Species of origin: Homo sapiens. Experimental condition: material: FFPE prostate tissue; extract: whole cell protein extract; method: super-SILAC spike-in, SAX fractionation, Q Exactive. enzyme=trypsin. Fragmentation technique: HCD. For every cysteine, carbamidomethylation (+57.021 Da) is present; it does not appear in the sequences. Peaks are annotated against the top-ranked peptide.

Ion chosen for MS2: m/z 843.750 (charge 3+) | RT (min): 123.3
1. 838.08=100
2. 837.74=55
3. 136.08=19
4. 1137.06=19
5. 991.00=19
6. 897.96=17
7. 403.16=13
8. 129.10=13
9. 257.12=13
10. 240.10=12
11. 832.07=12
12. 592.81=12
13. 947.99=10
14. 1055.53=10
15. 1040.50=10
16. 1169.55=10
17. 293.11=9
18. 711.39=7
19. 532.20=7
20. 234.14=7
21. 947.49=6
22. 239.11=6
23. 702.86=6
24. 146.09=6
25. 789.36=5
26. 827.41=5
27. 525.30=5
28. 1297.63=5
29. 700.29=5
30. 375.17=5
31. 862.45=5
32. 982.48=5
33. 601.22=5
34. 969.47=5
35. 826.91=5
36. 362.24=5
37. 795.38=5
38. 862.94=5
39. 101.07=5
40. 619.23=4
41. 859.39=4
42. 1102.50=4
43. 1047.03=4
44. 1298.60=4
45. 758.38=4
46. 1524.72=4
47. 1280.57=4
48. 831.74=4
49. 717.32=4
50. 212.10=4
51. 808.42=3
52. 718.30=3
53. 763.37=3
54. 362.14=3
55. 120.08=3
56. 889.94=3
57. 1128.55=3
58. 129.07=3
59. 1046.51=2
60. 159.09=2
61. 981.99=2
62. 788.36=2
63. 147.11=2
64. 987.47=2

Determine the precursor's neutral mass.
Computed: 2528.228 Da. Method: (m/z − 1.00728) × 3.

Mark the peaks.
147.11,y1
234.14,y2
362.24,y3
525.30,y4
711.39,y5
969.47,y7
1040.50,y8
1169.55,y9
1524.72,y12
826.91,y13²⁺
862.45,y14²⁺
897.96,y15²⁺
947.49,y16²⁺
991.00,y17²⁺
1055.53,y18²⁺
1137.06,y19²⁺
257.12,b2
129.10,y1-H2O
1280.57,y10-NH3
981.99,y17-H2O²⁺
982.48,y17-NH3²⁺
1046.51,y18-H2O²⁺
1047.03,y18-NH3²⁺
1128.55,y19-NH3²⁺
239.11,b2-H2O
240.10,b2-NH3
403.16,b3-NH3
532.20,b4-NH3
619.23,b5-NH3
717.32,b6-H2O
718.30,b6-NH3
788.36,b7-H2O
859.39,b8-H2O
1102.50,b10-NH3
101.07,a1
837.74,precursor-H2O³⁺
838.08,precursor-NH3³⁺
293.11,int. YE
136.08,imm(Y)
159.09,imm(W)
827.41,y13²⁺ iso1
947.99,y16²⁺ iso1

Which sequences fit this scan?
QQYESVAAKNLQEAEEWYKSK (99%)

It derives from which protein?
Vimentin (VIM, P08670), residues 274 to 294.

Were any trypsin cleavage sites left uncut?
Missed sites: 2, after K9 and K19.

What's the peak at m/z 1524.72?
The peak at m/z 1524.72 is the ion y12, which here means the last 12 residues (NLQEAEEWYKSK), charge 1+.